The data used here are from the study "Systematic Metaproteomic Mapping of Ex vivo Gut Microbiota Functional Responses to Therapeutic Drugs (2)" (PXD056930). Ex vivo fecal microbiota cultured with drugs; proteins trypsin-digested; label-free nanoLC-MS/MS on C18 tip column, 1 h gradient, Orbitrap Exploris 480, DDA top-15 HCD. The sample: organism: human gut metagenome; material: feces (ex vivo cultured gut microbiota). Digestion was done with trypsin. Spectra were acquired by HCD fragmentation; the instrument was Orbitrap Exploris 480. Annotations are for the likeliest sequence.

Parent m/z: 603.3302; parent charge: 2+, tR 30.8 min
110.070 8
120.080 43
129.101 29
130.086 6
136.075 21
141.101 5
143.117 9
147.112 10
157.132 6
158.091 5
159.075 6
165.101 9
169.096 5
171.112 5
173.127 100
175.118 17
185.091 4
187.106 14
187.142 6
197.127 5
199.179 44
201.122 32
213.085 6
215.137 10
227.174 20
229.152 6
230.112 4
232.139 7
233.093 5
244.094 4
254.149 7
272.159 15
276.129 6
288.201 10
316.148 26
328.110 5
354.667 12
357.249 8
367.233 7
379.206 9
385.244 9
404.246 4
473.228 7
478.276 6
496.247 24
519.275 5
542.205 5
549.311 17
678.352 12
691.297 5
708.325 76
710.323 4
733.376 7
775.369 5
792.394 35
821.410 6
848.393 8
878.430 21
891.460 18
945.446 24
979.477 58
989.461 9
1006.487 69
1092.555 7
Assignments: 175.118 (y1 +R) | 232.139 (y2 +G) | 496.247 (y4 +TY) | 708.325 (y6 +PD) | 354.667 (y6^2) | 821.410 (y7 +L) | 878.430 (y8 +G) | 979.477 (y9 +T) | 1092.555 (y10 +L) | 227.174 (b2 +IL) | 385.244 (b4 +TG) | 158.091 (y1-17) | 691.297 (y6-17) | 367.233 (b4-18) | 199.179 (a2) | 357.249 (a4) | 254.149 (LTG-18 internal) | 272.159 (LTG internal) | 136.075 (imm(Y))
Best candidate: ILTGLPDTYGR, probability 50%; or IITGLPDTYGR, probability 50%
Looks chimeric with: TVDVNEAVFGR (2+, m/z 603.81): 201.122 (b2) | 316.148 (b3) | 379.206 (y3) | 478.276 (y4) | 549.311 (y5) | 678.352 (y6) | 792.394 (y7) | 891.460 (y8) | 1006.487 (y9)